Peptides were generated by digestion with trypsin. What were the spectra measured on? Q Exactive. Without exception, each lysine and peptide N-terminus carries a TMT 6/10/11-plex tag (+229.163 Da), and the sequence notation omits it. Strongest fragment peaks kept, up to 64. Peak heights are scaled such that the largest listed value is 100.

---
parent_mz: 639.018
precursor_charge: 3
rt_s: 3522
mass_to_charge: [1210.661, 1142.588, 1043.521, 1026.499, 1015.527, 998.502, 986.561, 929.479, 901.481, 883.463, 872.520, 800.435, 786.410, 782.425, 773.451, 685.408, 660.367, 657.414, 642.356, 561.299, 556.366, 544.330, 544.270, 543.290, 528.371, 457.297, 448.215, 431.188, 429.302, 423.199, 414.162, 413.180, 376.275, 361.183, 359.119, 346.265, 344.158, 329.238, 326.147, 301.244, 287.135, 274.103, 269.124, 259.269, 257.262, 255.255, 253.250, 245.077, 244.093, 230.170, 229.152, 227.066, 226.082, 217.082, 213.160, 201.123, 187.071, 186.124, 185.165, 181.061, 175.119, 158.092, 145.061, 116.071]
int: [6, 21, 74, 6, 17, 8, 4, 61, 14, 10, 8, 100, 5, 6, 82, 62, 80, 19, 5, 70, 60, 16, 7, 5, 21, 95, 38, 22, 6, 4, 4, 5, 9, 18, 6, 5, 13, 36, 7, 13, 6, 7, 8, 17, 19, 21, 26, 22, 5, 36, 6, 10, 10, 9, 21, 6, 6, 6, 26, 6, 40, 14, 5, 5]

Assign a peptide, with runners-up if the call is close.
VQVEDENVLVISGER
Confidence: 99%
Other candidates: none

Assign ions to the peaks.
175.119: y1; 361.183: y3; 448.215: y4; 561.299: y5; 660.367: y6; 773.451: y7; 872.520: y8; 986.561: y9; 329.238: b1; 457.297: b2; 556.366: b3; 685.408: b4; 800.435: b5; 929.479: b6; 1043.521: b7; 1142.588: b8; 158.092: y1-NH3; 287.135: y2-NH3; 344.158: y3-NH3; 431.188: y4-NH3; 543.290: y5-H2O; 544.270: y5-NH3; 642.356: y6-H2O; 782.425: b5-H2O; 1026.499: b7-NH3; 301.244: a1; 429.302: a2; 528.371: a3; 657.414: a4; 901.481: a6; 1015.527: a7; 145.061: internal SG; 185.165: internal VL-CO; 187.071: internal GE; 201.123: internal IS; 213.160: internal VL; 217.082: internal ED-CO; 226.082: internal EN-H2O; 227.066: internal ED-H2O; 244.093: internal EN; 245.077: internal ED; 274.103: internal SGE; 359.119: internal DEN; 230.170: intact tag

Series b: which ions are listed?
b1, b2, b3, b4, b5, b6, b7 and b8.

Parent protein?
SHSP domain-containing protein (KIW84_060624, A0A9D4W053, Pisum sativum), residues 78 to 92 (other genes whose proteins hold it: 1).

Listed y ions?
y1, y3, y4, y5, y6, y7, y8 and y9.

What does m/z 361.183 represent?
m/z 361.183 is due to y3, that is, the last 3 residues (GER), charge 1+.